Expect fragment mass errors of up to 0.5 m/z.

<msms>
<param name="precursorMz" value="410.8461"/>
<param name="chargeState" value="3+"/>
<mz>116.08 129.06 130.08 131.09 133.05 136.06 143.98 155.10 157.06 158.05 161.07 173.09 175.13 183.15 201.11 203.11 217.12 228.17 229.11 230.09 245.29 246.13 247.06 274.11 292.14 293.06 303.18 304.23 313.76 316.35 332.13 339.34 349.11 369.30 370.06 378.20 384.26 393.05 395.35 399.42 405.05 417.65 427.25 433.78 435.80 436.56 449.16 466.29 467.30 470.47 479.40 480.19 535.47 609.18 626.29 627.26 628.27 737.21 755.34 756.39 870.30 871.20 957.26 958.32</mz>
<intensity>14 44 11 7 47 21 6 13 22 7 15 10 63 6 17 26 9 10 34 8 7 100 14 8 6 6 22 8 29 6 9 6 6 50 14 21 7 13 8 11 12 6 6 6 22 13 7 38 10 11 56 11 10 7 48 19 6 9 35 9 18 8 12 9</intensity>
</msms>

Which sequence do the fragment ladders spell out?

Given a precursor m/z of 410.8461 and a charge of 3+, the neutral mass equals 1229.516 Da.

Here is the y series, read from the C-terminus and starting from water plus a proton (19.018):
y1 175.13: +156.11 = R
y2 303.18: +128.05 = K/Q
y3 466.29: +163.11 = Y
y4 626.29: +160.00 = C(+57.02)
y5 755.34: +129.05 = E
y6 870.30: +114.96 = D
y7 957.26: +86.96 = S
What remains between the final y ion and the whole peptide (MH+)? 273.26 = possibly C(+57.02) + L/I, or S + W

Partial sequence: <gap 273.26>SDEC[Carbamidomethyl]Y(K/Q)R.

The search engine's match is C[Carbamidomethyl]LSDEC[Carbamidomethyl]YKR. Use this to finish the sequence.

C[Carbamidomethyl]L weighs 273.115, for the gap of 273.26.
The whole peptide comes to 1229.517 Da, against 1229.516 measured.

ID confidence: near certain, 99%
Explained peaks: y1 +R (175.13) | y2 +K (303.18) | y3 +Y (466.29) | y4 +C[Carbamidomethyl] (626.29) | y4^2+ (313.76) | y5 +E (755.34) | y5^2+ (378.20) | y6 +D (870.30) | y6^2+ (435.80) | y7 +S (957.26) | y7^2+ (479.40) | b2 +C[Carbamidomethyl]L (274.11) | y1-18 (157.06) | y3-17 (449.16) | y5-18^2+ (369.30) | a1 (133.05) | a2 (246.13) | precursor-18^3+ (405.05) | immonium Y (136.06) | y3 isotope (467.30) | y4 isotope (627.26) | y5 isotope (756.39) | y6 isotope (871.20) | y7 isotope (958.32)